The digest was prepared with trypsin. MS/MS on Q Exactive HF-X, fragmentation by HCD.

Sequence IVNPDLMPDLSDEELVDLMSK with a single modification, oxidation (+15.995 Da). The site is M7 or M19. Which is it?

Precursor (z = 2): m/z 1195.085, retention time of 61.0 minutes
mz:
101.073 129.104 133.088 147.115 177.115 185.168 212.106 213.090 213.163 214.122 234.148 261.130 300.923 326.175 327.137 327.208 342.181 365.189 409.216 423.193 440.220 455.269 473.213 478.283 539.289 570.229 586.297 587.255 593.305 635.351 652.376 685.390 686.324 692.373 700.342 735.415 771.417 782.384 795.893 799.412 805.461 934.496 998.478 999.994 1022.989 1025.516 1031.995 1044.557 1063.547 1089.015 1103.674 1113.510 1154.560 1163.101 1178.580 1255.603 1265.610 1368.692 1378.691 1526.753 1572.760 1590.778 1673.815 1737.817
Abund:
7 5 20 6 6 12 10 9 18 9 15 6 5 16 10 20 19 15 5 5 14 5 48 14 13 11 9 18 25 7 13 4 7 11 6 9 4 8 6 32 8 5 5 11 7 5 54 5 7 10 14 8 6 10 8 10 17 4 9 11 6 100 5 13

The modification is assigned to M7: IVNPDLM(ox)PDLSDEELVDLMSK. Looking at y5 at 593.305, b7 at 799.412 and y14 at 1590.778, the match is with M7, not with M19.

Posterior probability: 0.90
Identified fragments: y14 (1590.78); y18²⁺ (1032.00); PDLM(ox) internal (473.21); b7 (799.41); y5 (593.31); b3 (327.21); b2 (213.16); y11 (1265.61); PDL internal (326.18); y3 (365.19); y2 (234.15); NPDL internal (440.22); b6 (652.38); b5 (539.29); y15 (1737.82); a2 (185.17); y6 (692.37); y18-CH4SO²⁺ (999.99); prec-CH4SO²⁺ (1163.10); y19²⁺ (1089.02); NP internal (212.11); b7-CH4SO (735.42); VN internal (214.12); PD internal (213.09); y12 (1378.69); y7 (805.46); b7-NH3 (782.38); y10 (1178.58); y18-H2O²⁺ (1022.99); b6-NH3 (635.35); y9 (1063.55); y14²⁺ (795.89); LM(ox) internal (261.13); y14-H2O (1572.76); y1 (147.12); y15-CH4SO (1673.82); y1-H2O (129.10); y8 (934.50); a7 (771.42)